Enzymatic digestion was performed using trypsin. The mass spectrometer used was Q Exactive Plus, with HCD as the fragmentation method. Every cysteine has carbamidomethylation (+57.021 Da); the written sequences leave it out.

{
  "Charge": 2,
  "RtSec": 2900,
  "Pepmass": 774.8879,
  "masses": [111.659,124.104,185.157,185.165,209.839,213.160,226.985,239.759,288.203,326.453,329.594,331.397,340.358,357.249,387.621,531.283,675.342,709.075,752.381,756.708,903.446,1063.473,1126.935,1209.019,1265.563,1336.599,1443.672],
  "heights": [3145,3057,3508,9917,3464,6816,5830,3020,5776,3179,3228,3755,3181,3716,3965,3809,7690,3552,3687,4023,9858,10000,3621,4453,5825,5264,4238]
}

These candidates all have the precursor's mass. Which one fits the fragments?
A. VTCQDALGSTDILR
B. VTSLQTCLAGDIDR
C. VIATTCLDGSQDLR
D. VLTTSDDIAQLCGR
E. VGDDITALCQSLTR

Which one? C, VIATTCLDGSQDLR. Matches (b and y ions) = 1 for A, 1 for B, 8 for C, 2 for D and 0 for E.

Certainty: firm, 99%
Fragment annotation: 185.165 [a2]; 213.160 [b2]; 288.203 [y2]; 531.283 [y4]; 675.342 [y6]; 903.446 [y8]; 1063.473 [y9]; 1265.563 [y11]; 1336.599 [y12]